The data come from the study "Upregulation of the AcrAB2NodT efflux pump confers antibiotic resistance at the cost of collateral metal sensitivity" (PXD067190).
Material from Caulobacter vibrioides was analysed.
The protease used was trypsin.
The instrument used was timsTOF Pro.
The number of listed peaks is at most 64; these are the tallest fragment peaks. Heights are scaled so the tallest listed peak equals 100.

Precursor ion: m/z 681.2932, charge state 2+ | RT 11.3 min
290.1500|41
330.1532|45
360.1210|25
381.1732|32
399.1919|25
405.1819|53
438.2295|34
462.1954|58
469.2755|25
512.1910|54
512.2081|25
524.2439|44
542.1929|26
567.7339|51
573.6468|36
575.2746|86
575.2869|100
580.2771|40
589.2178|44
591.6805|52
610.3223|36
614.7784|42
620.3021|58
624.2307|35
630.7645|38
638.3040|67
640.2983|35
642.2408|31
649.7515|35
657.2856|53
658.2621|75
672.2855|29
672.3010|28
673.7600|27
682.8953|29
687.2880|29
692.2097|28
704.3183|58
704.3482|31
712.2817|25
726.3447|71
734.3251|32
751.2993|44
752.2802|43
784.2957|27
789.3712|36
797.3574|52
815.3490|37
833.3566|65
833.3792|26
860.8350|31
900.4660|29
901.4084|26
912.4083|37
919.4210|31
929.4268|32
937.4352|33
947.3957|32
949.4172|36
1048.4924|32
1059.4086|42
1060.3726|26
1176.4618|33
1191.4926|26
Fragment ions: y2 +RD (290.1500); y4 +GD (462.1954); y5 +L (575.2746); y6 +E (704.3183); y7 +E (833.3566); y8 +N (947.3957); y10 +DE (1191.4926); b6 (658.2621); b11^2 (614.7784); y6-17 (687.2880); y7-18 (815.3490); y9-17 (1059.4086); b5-17 (512.1910); parent-18^2 (672.2855)
Best hit: GLDENEELGDRD (99%)
Elemental formula: C53H84N16O26 | Theoretical neutral mass: 1360.5743 Da | Mass error: -1.8 ppm | Intensity explained: 26% | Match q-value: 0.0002 | Source protein: Ribosome maturation factor RimM (rimM, Q9A2B4) | Species: Caulobacter vibrioides | Neutral mass: 1360.572 Da | Order not fixed by the main ion series: G1-L2, D3-E4, G9-D10